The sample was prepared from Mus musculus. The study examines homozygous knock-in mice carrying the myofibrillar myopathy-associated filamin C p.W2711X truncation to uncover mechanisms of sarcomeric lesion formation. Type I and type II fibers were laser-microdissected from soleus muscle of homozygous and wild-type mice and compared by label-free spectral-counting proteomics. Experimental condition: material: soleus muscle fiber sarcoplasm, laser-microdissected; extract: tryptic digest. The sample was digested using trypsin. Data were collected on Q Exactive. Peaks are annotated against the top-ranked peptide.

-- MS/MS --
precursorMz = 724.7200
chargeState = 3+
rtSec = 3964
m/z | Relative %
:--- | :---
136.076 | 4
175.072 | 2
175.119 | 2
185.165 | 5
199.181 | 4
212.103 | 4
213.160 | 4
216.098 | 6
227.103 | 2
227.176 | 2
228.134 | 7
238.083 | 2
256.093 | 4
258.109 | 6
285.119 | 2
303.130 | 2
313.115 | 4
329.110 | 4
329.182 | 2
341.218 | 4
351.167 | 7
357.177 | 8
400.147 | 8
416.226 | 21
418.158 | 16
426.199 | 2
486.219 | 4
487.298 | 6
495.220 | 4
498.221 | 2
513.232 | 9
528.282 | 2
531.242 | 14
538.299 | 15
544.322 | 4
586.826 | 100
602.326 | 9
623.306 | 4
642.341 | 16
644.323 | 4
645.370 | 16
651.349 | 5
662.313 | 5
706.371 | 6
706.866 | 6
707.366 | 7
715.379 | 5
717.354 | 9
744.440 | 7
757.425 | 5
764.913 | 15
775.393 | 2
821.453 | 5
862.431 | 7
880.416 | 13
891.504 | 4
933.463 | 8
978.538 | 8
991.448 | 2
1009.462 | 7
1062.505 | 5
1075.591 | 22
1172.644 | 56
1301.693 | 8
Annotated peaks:
- y1+, 175.12
- y4+, 416.23
- y5+, 544.32
- y6+, 645.37
- y7+, 744.44
- y8+, 891.50
- y9+, 978.54
- y10+, 1075.59
- y10++, 538.30
- y11+, 1172.64
- y11++, 586.83
- y12+, 1301.69
- y12++, 651.35
- y13++, 715.38
- y14++, 764.91
- y15++, 821.45
- b5+, 418.16
- b6+, 531.24
- b7+, 644.32
- y12-H2O++, 642.34
- y13-H2O++, 706.37
- y13-NH3++, 706.87
- b4-H2O+, 329.11
- b5-H2O+, 400.15
- b6-H2O+, 513.23
- a2+, 175.07
- internal IV-CO, 185.17
- internal LI-CO, 199.18
- internal IV, 213.16
- internal SGA, 216.10
- internal EP, 227.10
- internal LI, 227.18
- internal VQ, 228.13
- internal QE, 258.11
- internal SSGA, 303.13
- internal SGAL, 329.18
- internal IVQ, 341.22
- internal VQE, 357.18
- internal PPSFV, 528.28
- y13-NH3++ M+1, 707.37
Rank 1: DSSGALIVQEPPSFVTKPGSR
Probability: 90%
Other candidates: -
PTMs: none; Elemental formula: C95H154N26O32; Calculated monoisotopic mass: 2171.1222 Da; Precursor error: +7.3 ppm; Explained intensity: 78%; Cleavages seen: 14 of 20